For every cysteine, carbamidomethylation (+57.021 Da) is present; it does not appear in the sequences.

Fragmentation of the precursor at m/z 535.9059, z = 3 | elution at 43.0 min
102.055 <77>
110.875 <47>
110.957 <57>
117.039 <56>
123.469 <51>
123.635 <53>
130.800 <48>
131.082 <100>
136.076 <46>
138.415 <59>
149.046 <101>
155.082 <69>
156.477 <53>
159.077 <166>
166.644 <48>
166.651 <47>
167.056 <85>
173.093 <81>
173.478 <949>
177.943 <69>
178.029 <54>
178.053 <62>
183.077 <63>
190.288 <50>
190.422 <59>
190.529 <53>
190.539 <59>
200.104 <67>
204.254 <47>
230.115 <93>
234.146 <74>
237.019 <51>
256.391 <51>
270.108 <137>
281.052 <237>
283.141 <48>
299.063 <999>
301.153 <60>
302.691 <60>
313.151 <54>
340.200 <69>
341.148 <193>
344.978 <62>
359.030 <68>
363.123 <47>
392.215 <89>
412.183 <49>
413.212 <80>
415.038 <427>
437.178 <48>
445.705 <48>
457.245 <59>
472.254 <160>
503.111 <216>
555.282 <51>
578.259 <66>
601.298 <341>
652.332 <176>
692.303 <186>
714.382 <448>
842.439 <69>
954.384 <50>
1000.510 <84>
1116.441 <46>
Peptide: ETDHLGGEDPYSASK (0.90)
Monoisotopic mass: 1604.6954 Da; Mass error: +0.3 ppm; Bond coverage: 4 of 14; Protein match: CDP-glucose-4,6-dehydratase, putative (DVU_0073, Q72FZ0); Residues: 146-160
Interpreted peaks:
102.055 <77> <a1>
110.875 <47> <?>
110.957 <57> <?>
117.039 <56> <?>
123.469 <51> <?>
123.635 <53> <?>
130.800 <48> <?>
131.082 <100> <?>
136.076 <46> <Y immonium>
138.415 <59> <?>
149.046 <101> <?>
155.082 <69> <?>
156.477 <53> <?>
159.077 <166> <?>
166.644 <48> <?>
166.651 <47> <?>
167.056 <85> <?>
173.093 <81> <?>
173.478 <949> <?>
177.943 <69> <?>
178.029 <54> <?>
178.053 <62> <?>
183.077 <63> <?>
190.288 <50> <?>
190.422 <59> <?>
190.529 <53> <?>
190.539 <59> <?>
200.104 <67> <?>
204.254 <47> <?>
230.115 <93> <?>
234.146 <74> <y2>
237.019 <51> <?>
256.391 <51> <?>
270.108 <137> <?>
281.052 <237> <?>
283.141 <48> <?>
299.063 <999> <?>
301.153 <60> <?>
302.691 <60> <?>
313.151 <54> <?>
340.200 <69> <?>
341.148 <193> <?>
344.978 <62> <?>
359.030 <68> <?>
363.123 <47> <?>
392.215 <89> <y4>
412.183 <49> <?>
413.212 <80> <?>
415.038 <427> <?>
437.178 <48> <?>
445.705 <48> <?>
457.245 <59> <?>
472.254 <160> <?>
503.111 <216> <?>
555.282 <51> <y5>
578.259 <66> <b5-H2O>
601.298 <341> <?>
652.332 <176> <y6>
692.303 <186> <b7-H2O>
714.382 <448> <?>
842.439 <69> <?>
954.384 <50> <b9>
1000.510 <84> <?>
1116.441 <46> <?>

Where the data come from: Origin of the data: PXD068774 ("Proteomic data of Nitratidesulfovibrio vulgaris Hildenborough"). Derived from Nitratidesulfovibrio vulgaris str. Hildenborough. Recorded for this sample: strain: Hildenborough DSM 644; material: whole cell pellet; treatment: no sulfamethoxazole; dose: 0 µM; medium: hydrogen, acetate, sulfate; time: day 31, late stationary phase; extract: tryptic digest of crude extract. Proteins were subjected to digestion with trypsin. The measurements used Orbitrap Fusion as the mass spectrometer and HCD for fragmentation.